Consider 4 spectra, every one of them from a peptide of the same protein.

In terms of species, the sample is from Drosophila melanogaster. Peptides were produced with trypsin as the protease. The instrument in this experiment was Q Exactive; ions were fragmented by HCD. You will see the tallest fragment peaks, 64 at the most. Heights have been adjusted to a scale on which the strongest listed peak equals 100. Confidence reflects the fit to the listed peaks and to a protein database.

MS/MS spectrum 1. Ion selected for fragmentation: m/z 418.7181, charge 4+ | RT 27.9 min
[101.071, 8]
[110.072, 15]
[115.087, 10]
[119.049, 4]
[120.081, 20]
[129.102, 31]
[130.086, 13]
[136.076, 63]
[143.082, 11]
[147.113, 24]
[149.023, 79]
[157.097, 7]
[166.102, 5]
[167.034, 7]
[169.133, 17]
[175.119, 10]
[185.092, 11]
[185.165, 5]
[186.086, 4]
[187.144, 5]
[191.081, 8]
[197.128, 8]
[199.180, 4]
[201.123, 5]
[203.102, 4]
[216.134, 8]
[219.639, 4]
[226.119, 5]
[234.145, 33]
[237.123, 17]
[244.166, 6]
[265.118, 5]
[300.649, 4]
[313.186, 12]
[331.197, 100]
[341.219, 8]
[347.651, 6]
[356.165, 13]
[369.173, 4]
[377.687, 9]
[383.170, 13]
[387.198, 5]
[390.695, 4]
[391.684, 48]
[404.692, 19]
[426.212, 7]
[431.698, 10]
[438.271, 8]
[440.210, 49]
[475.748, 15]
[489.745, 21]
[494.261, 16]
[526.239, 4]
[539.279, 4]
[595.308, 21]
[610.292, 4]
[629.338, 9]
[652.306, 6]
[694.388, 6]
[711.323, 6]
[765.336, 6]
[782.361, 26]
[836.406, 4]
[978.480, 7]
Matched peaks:
y1	147.113
y2	234.145
y3	331.197
y3++	166.102
y4	494.261
y5	595.308
b4	526.239
b6	711.323
b6++	356.165
b7	782.361
b7++	391.684
b8++	440.210
b9	978.480
b9++	489.745
b10++	539.279
y1-H2O	129.102
y1-NH3	130.086
y2-H2O	216.134
y3-H2O	313.186
y3-H2O++	157.097
b6-NH3++	347.651
b7-NH3	765.336
b7-NH3++	383.170
b8-NH3++	431.698
int(PV-CO)	169.133
int(PS)	185.092
int(GQ)	186.086
int(PV)	197.128
int(VT)	201.123
int(TY-CO)	237.123
int(TY)	265.118
imm(Q)	101.071
imm(H)	110.072
imm(Y)	136.076
Likeliest peptide: KEMHGQAPVVTYPSK
Est. probability: 0.99

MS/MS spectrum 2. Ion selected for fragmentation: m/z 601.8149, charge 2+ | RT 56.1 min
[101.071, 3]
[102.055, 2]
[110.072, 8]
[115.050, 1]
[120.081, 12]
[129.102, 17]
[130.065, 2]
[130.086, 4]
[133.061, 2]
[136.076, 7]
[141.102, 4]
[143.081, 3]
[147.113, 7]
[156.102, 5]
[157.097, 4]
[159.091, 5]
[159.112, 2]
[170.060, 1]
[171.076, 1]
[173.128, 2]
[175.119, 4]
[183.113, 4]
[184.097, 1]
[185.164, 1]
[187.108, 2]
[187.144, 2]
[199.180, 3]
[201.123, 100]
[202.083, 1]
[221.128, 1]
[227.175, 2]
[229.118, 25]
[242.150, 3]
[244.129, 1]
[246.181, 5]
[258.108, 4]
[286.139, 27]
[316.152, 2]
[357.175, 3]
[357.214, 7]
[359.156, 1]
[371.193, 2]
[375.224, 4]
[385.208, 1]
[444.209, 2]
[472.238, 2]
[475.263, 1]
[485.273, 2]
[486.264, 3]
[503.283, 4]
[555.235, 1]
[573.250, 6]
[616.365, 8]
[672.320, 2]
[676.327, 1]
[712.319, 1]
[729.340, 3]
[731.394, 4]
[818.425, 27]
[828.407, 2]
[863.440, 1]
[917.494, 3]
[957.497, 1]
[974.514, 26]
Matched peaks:
y1	147.113
y2	246.181
y3	375.224
y4	503.283
y5	616.365
y6	731.394
y7	818.425
y8	917.494
y9	974.514
b2	229.118
b3	286.139
b4	385.208
b5	472.238
b8	828.407
y1-H2O	129.102
y1-NH3	130.086
y3-H2O	357.214
y4-H2O	485.273
a2	201.123
int(GV)	157.097
int(VS-CO)	159.112
int(VS)	187.108
int(LQ)	242.150
int(GVS)	244.129
int(QE)	258.108
int(SDL)	316.152
int(DLQ)	357.175
int(GVSD)	359.156
int(LQE)	371.193
int(SDLQ)	444.209
imm(Q)	101.071
imm(E)	102.055
Likeliest peptide: DIGVSDLQEVK
Est. probability: 0.99

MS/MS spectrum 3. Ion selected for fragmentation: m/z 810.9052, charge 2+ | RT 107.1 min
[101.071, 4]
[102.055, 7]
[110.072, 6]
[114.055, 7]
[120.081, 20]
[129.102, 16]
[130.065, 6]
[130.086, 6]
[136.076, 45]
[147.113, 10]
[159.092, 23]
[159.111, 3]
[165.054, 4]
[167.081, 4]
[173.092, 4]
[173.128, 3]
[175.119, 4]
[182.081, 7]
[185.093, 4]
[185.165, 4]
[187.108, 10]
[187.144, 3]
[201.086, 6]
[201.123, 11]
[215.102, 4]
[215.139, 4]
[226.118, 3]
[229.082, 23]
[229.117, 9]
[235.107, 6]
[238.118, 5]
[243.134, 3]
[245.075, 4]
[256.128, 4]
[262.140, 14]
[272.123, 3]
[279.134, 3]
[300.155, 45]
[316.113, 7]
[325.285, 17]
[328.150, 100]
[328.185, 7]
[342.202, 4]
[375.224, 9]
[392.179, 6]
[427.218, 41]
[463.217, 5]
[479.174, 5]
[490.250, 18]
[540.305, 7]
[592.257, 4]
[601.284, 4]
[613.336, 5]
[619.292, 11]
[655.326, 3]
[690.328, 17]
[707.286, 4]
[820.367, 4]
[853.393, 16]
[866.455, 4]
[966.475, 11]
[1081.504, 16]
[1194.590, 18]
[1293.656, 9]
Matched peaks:
y1	147.113
y2	262.140
y3	375.224
y4	490.250
y5	619.292
y6	690.328
y7	853.393
y8	966.475
y9	1081.504
y10	1194.590
y11	1293.656
b1	114.055
b2	229.082
b3	328.150
b4	427.218
b5	540.305
b6	655.326
y1-H2O	129.102
y1-NH3	130.086
y5-H2O	601.284
a2	201.086
a3	300.155
int(DV-CO)	187.108
int(LD-CO)	201.123
int(DV)	215.102
int(LD)	229.117
int(YA)	235.107
int(ED)	245.075
int(AED)	316.113
int(VLD)	328.185
int(LDL)	342.202
int(DLY)	392.179
int(DLYA)	463.217
int(YAED)	479.174
imm(E)	102.055
imm(Y)	136.076
Likeliest peptide: (ac)-ADVVLDLYAEDLDK
Est. probability: 0.99

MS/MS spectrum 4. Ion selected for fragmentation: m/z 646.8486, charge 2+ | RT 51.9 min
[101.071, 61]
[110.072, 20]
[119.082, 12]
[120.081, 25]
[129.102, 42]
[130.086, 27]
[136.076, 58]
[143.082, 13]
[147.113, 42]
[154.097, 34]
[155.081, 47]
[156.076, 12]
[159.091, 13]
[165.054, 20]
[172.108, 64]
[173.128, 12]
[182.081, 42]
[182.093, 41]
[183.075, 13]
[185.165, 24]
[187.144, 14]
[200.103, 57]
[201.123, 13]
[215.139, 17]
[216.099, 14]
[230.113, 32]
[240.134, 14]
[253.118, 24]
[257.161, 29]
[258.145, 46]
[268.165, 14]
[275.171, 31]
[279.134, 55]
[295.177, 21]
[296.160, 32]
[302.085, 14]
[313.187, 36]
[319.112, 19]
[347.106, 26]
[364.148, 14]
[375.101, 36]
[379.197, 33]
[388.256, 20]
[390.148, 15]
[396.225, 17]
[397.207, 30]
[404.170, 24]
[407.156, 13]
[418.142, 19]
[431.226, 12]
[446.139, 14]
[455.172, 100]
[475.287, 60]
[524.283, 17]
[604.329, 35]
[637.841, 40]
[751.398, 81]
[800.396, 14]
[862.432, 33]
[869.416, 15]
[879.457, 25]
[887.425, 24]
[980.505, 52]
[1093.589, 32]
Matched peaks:
y1	147.113
y2	275.171
y3	388.256
y4	475.287
y5	604.329
y6	751.398
y7	879.457
y8	980.505
y9	1093.589
b2	200.103
b3	313.187
y1-H2O	129.102
y1-NH3	130.086
y2-H2O	257.161
y2-NH3	258.145
y7-NH3	862.432
y7-H2O++	431.226
b2-H2O	182.093
b2-NH3	183.075
b3-H2O	295.177
b3-NH3	296.160
b4-H2O	396.225
b4-NH3	397.207
b5-H2O	524.283
b7-H2O	800.396
b8-H2O	887.425
a1	101.071
a2	172.108
precursor-H2O++	637.841
int(SL-CO)	173.128
int(LT-CO)	187.144
int(SL)	201.123
int(LT)	215.139
int(TQ)	230.113
int(FES)	364.148
imm(F)	120.081
Likeliest peptide: QALTQFESLQK
Est. probability: 0.99

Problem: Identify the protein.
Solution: Cleavage and polyadenylation specificity factor subunit 6 (Cpsf6, Q9VSH4).

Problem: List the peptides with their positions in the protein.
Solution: ADVVLDLYAEDLDK (2-15), DIGVSDLQEVK (115-125), KEMHGQAPVVTYPSK (159-173), QALTQFESLQK (174-184).

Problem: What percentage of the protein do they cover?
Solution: 51 of 652 residues (8%).